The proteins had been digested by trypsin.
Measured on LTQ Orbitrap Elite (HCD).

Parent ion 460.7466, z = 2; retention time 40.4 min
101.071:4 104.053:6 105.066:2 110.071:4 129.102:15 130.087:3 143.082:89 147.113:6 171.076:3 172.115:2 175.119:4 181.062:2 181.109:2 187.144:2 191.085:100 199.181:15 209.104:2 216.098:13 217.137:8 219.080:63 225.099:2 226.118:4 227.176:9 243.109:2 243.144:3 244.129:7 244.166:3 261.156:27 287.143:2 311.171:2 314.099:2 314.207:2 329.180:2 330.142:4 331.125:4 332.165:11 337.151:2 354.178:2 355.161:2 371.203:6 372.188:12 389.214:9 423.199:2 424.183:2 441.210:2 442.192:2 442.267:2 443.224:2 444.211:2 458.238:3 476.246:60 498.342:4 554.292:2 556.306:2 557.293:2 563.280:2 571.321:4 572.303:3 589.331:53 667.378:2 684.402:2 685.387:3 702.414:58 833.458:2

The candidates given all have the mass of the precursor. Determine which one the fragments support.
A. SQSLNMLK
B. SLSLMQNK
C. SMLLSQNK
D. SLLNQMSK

SMLLSQNK, listed as C. A count of matched b and y ions gives 3 for A, 4 for B, 9 for C and 4 for D.

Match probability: 99%
Ion assignments: immonium Q at 101.071, immonium M at 104.053, y1-H2O at 129.102, y1-NH3 at 130.087, y1 at 147.113, a2 at 191.085, internal LL-CO at 199.181, internal SQ at 216.098, b2 at 219.080, internal LL at 227.176, internal QN at 243.109, y2-H2O at 243.144, y2-NH3 at 244.129, y2 at 261.156, internal LSQ-H2O at 311.171, internal LLS at 314.207, internal LSQ at 329.180, internal SQN at 330.142, b3 at 332.165, y3-H2O at 371.203, y3-NH3 at 372.188, y3 at 389.214, internal LLSQ at 442.267, internal LSQN at 443.224, y4-H2O at 458.238, y4 at 476.246, y5-H2O at 571.321, y5-NH3 at 572.303, y5 at 589.331, y6-H2O at 684.402, y6-NH3 at 685.387, y6 at 702.414, y7 at 833.458